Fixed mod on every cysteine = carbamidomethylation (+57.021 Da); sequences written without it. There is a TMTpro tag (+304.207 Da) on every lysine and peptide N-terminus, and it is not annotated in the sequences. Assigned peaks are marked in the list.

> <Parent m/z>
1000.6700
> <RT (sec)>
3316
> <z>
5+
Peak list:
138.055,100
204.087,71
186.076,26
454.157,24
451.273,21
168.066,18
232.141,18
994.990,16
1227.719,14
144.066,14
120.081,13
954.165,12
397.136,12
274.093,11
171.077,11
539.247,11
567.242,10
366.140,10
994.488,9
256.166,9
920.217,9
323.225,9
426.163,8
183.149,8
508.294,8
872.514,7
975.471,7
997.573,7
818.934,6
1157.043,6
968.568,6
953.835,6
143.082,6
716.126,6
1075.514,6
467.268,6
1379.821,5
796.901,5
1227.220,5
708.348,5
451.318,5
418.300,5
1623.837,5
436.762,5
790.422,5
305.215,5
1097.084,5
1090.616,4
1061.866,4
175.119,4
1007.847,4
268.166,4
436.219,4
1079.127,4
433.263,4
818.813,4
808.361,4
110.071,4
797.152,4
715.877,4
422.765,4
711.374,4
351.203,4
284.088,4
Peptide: no confident match

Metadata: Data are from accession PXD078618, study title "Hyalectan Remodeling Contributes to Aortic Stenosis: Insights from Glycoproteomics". The sample analysed here came from Homo sapiens. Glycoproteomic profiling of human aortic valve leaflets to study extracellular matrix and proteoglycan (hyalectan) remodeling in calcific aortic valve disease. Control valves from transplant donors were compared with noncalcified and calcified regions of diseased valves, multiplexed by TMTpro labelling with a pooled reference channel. The sample: material: aortic valve leaflet; extract: guanidine HCl extract, glycopeptide enriched (HILIC-Z); multiplexed groups: control valve, noncalcified and calcified regions of diseased valve, pooled reference. Digestion enzyme: trypsin. Which instrument and fragmentation? Orbitrap Ascend and HCD.